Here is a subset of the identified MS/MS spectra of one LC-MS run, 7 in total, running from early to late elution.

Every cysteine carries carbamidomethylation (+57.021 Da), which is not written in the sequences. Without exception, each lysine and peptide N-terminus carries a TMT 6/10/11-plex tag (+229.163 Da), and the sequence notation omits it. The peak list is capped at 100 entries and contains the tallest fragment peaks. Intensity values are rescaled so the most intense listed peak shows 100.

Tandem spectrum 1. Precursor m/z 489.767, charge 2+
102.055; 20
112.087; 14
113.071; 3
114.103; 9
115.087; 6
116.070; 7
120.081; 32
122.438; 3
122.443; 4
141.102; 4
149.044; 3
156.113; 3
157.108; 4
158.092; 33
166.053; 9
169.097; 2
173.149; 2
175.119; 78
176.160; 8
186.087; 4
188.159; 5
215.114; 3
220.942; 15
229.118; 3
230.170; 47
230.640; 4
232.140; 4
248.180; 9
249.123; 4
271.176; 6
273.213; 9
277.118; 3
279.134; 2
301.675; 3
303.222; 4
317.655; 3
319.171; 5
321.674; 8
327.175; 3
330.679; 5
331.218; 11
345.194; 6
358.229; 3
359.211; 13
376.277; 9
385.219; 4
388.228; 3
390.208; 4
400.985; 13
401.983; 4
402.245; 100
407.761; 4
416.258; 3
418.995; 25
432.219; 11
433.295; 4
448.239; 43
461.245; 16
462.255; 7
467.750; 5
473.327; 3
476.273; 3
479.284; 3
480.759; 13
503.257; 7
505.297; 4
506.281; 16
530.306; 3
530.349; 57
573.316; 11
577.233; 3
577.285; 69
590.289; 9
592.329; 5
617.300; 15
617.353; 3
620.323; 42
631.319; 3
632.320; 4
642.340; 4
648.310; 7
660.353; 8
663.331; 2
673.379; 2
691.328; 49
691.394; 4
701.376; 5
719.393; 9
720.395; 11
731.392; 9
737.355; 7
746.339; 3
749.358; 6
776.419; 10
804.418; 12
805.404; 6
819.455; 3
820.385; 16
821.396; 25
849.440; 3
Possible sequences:
#1 TMDGGLR, probability 85%
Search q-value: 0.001
Fragment matches:
imm. R-NH3: 112.087
y1-H2O: 157.108
y1-NH3: 158.092
y1: 175.119
whole tag: 230.170
y2-NH3: 271.176
a1: 303.222
b1: 331.218
y4-NH3: 385.219
y4: 402.245
b2: 462.255
parent-H2O^2: 480.759
b3: 577.285
y6: 648.310
a5: 663.331
b5: 691.328
a6: 776.419
b6: 804.418

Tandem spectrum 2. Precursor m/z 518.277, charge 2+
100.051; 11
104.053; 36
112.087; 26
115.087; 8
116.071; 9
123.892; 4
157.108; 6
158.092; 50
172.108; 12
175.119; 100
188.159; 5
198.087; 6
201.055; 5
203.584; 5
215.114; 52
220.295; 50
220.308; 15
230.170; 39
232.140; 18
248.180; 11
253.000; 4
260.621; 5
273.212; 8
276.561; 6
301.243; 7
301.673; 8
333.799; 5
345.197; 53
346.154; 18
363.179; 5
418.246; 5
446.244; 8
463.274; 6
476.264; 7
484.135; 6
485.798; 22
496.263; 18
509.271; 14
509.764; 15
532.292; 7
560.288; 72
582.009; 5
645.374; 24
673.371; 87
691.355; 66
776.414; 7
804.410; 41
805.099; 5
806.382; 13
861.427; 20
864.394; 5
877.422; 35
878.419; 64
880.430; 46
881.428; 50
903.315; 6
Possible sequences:
#1 DTNLMGR, probability 99%
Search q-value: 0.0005
Fragment matches:
imm. M: 104.053
imm. R-NH3: 112.087
y1-H2O: 157.108
y1-NH3: 158.092
y1: 175.119
y2-NH3: 215.114
whole tag: 230.170
y2: 232.140
b1: 345.197
y3-NH3: 346.154
y3: 363.179
a2: 418.246
b2: 446.244
y4: 476.264
parent-H2O^2: 509.271
parent-NH3^2: 509.764
a3: 532.292
b3: 560.288
a4: 645.374
b4: 673.371
y6: 691.355
a5: 776.414
b5: 804.410
b6: 861.427

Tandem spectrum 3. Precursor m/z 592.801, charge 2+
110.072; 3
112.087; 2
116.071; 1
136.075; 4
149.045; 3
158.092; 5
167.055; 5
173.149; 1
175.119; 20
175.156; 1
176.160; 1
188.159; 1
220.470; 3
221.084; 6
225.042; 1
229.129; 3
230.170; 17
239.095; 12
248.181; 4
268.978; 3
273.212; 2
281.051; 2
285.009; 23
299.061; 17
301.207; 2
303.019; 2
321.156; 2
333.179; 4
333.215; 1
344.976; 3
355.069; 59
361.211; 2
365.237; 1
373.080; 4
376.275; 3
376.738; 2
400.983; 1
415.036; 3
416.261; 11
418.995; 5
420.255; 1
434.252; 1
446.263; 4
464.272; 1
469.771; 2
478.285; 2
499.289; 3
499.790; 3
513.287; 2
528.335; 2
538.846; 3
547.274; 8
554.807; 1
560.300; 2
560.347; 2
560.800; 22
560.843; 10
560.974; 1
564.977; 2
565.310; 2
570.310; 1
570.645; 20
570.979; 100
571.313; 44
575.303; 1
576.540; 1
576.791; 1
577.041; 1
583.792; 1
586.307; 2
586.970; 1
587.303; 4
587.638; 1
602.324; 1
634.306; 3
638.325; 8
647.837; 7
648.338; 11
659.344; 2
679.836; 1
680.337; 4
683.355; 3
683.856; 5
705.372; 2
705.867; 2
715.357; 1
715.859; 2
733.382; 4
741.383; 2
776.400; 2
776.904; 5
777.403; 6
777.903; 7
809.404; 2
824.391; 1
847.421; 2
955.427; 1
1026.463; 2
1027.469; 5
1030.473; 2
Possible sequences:
#1 MADSVNYR, probability 90%
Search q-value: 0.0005
Fragment matches:
imm. R-NH3: 112.087
imm. Y: 136.075
y1-NH3: 158.092
y1: 175.119
whole tag: 230.170
y2-NH3: 321.156
a1: 333.215
b1: 361.211
b3: 547.274
parent-H2O^2: 583.792
b4: 634.306
y5: 638.325
b5-H2O: 715.357
y7: 824.391
b6: 847.421

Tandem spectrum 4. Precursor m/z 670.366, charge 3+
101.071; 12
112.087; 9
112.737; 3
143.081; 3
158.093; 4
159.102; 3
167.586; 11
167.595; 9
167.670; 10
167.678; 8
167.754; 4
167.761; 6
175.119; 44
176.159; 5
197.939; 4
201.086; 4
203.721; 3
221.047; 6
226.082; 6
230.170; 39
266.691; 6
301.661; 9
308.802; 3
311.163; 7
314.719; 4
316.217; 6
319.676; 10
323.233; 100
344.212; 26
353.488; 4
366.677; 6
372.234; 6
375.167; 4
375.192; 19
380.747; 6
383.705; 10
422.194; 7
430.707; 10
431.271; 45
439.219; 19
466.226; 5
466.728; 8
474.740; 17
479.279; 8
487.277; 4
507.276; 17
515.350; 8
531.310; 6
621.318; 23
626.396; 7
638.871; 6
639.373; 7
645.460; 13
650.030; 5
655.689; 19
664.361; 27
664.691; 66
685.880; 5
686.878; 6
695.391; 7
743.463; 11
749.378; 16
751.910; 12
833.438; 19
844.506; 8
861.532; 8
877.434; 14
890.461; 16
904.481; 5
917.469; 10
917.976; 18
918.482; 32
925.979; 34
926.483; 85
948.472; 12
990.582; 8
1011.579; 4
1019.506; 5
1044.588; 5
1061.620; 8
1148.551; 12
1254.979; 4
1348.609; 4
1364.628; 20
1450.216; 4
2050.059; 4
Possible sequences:
#1 NYNQQAAETDLKR, probability 99%
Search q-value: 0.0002
Fragment matches:
imm. Q: 101.071
imm. R-NH3: 112.087
internal AA: 143.081
y1-NH3: 158.093
y1: 175.119
internal AE: 201.086
whole tag: 230.170
y2^2: 266.691
y3-NH3^2: 314.719
a1: 316.217
y3^2: 323.233
b1: 344.212
y4-NH3^2: 372.234
y4^2: 380.747
y5^2: 431.271
a2: 479.279
y6-NH3^2: 487.277
b2: 507.276
y2-NH3: 515.350
y7^2: 531.310
b3: 621.318
y3: 645.460
parent-H2O^3: 664.361
parent-NH3^3: 664.691
y10-H2O^2: 685.880
y4-NH3: 743.463
b4: 749.378
y11^2: 751.910
y12^2: 833.438
y5-NH3: 844.506
y5: 861.532
b5: 877.434
b6: 948.472
y6: 990.582
b7: 1019.506
y7-NH3: 1044.588
y7: 1061.620
b8: 1148.551
b10: 1364.628

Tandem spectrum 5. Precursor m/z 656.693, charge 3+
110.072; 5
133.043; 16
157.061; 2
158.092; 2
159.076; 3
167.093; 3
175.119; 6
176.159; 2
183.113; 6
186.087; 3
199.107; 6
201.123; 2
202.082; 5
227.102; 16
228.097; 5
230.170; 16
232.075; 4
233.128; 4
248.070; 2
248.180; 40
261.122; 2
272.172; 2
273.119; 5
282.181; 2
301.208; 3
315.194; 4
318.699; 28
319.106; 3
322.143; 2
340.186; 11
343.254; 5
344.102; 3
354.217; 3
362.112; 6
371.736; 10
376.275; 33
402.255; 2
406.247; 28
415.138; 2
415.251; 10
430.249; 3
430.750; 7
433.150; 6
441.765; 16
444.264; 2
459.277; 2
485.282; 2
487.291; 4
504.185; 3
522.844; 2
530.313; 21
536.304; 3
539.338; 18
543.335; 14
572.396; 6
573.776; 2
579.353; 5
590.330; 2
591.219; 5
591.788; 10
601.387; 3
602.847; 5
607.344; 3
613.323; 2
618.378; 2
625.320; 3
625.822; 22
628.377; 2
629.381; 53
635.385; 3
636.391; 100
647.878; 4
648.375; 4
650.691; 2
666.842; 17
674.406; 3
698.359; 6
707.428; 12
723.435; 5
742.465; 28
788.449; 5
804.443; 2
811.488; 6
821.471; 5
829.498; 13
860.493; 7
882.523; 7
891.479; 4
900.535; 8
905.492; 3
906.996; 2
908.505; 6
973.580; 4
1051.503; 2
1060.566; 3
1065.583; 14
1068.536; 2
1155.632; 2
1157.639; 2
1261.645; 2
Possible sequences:
#1 ATGAVISACSNAPYK, probability 99%
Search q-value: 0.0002
Fragment matches:
imm. C(cam): 133.043
internal NA-CO: 158.092
internal TG: 159.076
internal IS-H2O: 183.113
internal NA: 186.087
internal IS: 201.123
internal SN: 202.082
whole tag: 230.170
internal AC: 232.075
internal PY-CO: 233.128
internal CS: 248.070
internal PY: 261.122
internal SNA: 273.119
b1: 301.208
y3^2: 318.699
internal SAC: 319.106
internal CSN-H2O: 344.102
y4^2: 354.217
internal CSN: 362.112
y1: 376.275
b2: 402.255
internal ACSN: 433.150
b3: 459.277
b4: 530.313
y2: 539.338
a5: 601.387
y3-H2O: 618.378
b5: 629.381
y3: 636.391
parent-H2O^3: 650.691
y4: 707.428
b6: 742.465
y5-NH3: 804.443
b7-H2O: 811.488
y5: 821.471
b7: 829.498
b8-H2O: 882.523
y6-NH3: 891.479
b8: 900.535
y6: 908.505
y7-NH3: 1051.503
b9: 1060.566
y7: 1068.536
b11: 1261.645

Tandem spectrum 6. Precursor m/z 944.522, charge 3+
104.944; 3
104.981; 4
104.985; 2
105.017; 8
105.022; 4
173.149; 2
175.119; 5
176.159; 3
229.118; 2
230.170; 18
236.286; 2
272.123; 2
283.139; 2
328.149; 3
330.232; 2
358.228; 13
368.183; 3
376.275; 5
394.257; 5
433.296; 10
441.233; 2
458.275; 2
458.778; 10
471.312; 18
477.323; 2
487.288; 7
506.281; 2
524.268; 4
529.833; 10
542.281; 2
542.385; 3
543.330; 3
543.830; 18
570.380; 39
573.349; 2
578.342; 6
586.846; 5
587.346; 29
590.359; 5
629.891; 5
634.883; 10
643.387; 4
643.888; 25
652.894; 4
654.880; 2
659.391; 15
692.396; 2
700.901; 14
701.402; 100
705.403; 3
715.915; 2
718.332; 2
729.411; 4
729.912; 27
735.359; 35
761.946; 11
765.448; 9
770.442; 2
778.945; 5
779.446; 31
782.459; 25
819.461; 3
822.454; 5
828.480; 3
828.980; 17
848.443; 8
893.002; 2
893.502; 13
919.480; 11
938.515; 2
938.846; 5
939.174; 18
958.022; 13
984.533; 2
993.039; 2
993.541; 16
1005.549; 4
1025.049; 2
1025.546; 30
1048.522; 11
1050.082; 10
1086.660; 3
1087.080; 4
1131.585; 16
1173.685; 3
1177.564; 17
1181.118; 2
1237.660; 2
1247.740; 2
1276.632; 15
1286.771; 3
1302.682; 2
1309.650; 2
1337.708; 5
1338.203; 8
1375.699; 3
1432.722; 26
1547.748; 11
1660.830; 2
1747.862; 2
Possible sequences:
#1 QLVPDPWEDITEKYPEGK, probability 99%
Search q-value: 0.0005
Fragment matches:
whole tag: 230.170
a1: 330.232
b1: 358.228
y1: 376.275
y2: 433.296
b2: 471.312
a3: 542.385
b3: 570.380
y6^2: 590.359
y7^2: 654.880
y4: 659.391
y8^2: 705.403
y9^2: 761.946
b5: 782.459
y10^2: 819.461
y5: 822.454
parent-H2O^3: 938.515
parent-NH3^3: 938.846
b13^2: 1005.549
y13^2: 1025.546
b14^2: 1087.080
y15^2: 1131.585
y16^2: 1181.118
y17^2: 1237.660
b9: 1309.650

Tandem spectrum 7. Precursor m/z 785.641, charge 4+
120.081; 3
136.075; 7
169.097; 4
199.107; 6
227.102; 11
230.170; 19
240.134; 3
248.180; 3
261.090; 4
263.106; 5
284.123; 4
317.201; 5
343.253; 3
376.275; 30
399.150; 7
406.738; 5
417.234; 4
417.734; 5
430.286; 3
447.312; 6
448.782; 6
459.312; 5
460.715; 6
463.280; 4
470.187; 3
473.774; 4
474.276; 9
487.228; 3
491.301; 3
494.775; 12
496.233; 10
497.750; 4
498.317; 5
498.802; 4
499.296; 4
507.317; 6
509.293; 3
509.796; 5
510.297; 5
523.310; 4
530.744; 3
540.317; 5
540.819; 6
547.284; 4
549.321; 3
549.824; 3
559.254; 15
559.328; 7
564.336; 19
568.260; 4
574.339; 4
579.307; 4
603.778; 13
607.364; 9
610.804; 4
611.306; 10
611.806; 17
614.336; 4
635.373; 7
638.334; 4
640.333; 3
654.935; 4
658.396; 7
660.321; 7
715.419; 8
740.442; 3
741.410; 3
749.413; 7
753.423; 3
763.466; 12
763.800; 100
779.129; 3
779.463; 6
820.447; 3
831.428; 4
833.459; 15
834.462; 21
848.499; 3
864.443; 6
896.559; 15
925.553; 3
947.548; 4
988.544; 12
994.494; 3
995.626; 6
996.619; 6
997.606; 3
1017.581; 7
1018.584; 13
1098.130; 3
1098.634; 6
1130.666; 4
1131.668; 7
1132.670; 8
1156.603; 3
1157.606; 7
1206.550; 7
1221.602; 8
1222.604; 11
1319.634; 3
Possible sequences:
#1 ALDM(ox)DEASGALISSVMEGEPAANAGMK, probability 90%
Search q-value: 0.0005
Fragment matches:
whole tag: 230.170
y1: 376.275
y8^2: 494.775
y2: 507.317
y3: 564.336
y4: 635.373
y5: 749.413
y6: 820.447
y8: 988.544
y18-NH3^2: 994.494
y10-H2O: 1156.603
b10: 1206.550
b11: 1319.634

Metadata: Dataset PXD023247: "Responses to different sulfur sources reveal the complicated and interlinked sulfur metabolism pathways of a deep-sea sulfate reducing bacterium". The specimen is from Oceanidesulfovibrio marinus. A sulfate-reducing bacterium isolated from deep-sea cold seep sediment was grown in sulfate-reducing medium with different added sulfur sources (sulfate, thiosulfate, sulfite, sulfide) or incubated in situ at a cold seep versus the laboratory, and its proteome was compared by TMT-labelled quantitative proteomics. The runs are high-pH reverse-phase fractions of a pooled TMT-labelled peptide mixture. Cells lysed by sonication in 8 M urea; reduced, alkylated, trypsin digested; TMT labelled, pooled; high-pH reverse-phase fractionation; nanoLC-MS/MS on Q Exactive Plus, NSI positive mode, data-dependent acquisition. Recorded for this sample: run type: fraction series; strain: CS1; material: cells. Protease: trypsin. How were the spectra acquired? On Q Exactive Plus, using HCD.